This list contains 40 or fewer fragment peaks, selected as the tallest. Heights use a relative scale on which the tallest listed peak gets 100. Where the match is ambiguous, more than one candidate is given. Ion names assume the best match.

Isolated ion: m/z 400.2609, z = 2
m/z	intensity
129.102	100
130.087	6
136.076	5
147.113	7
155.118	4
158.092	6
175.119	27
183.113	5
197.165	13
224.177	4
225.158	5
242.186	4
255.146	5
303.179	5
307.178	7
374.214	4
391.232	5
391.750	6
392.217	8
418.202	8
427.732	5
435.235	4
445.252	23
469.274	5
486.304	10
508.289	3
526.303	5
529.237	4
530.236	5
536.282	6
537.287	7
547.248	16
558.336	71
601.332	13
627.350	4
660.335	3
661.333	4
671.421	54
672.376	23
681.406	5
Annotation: 158.092 y1-NH3+, 175.119 y1+, 224.177 b2-H2O+, 225.158 b2-NH3+, 242.186 b2+, 374.214 y3+, 391.750 p-NH3++, 445.252 y4+, 558.336 y5+, 671.421 y6+
Peptide: KLIAQAR
Assignment confidence: fair, 80%
Could also be: KLLAQAR, speculative, 20%
Observed mass: 798.507 Da

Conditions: The sample: strain: H9c2. Protein digestion was performed with trypsin. Fragmentation: HCD.